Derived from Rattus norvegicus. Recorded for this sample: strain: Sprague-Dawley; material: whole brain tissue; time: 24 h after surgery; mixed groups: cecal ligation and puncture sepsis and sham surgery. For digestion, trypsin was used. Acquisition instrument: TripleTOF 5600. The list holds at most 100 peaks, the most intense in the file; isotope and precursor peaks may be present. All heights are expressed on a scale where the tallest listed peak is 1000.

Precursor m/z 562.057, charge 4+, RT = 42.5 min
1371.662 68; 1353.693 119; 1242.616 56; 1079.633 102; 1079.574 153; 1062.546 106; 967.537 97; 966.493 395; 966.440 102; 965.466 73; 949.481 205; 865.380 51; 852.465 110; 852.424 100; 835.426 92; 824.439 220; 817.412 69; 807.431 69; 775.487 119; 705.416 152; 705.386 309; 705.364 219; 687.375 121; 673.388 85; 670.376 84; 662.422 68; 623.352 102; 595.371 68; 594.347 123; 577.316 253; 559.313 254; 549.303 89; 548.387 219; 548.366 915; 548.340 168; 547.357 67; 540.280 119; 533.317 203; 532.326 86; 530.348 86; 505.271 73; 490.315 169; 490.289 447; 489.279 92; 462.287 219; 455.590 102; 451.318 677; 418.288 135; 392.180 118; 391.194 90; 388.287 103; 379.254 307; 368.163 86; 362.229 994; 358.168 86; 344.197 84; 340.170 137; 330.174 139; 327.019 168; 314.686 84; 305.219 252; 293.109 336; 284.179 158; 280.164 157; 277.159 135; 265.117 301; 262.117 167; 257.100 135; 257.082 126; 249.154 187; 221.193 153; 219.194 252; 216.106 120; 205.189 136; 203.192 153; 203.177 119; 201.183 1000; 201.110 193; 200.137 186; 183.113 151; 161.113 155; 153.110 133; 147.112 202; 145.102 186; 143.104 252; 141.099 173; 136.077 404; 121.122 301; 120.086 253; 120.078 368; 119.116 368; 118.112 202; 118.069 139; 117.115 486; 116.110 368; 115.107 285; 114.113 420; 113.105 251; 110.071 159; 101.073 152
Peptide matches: {"[iTRAQ8plex]-GQSQFNIYEVINPK[iTRAQ8plex]": "99%"}
Modifications: an iTRAQ 8-plex tag on the N-terminus and an iTRAQ 8-plex tag on K14 | Backbone bonds with an ion: 13 of 13 | Source protein: Copine-5 (Cpne5, A0A8I6A0U5) | Location: 294-307 | Species: Rattus norvegicus | Precursor neutral mass: 2244.199 Da | Residues the ladder does not order: none
Peak annotations:
451.318	y1
548.366	y2
662.422	y3
775.487	y4
362.229	b1
490.289	b2
577.316	b3
705.386	b4
852.465	b5
966.493	b6
1079.574	b7
1242.616	b8
1371.662	b9
559.313	b3-H2O
687.375	b4-H2O
835.426	b5-NH3
949.481	b6-NH3
1062.546	b7-NH3
1353.693	b9-H2O
462.287	a2
391.194	internal NIY
392.180	internal YEV
136.077	Imm-Y
113.105	reporter
114.113	reporter
115.107	reporter
116.110	reporter
117.115	reporter
118.112	reporter
119.116	reporter
121.122	reporter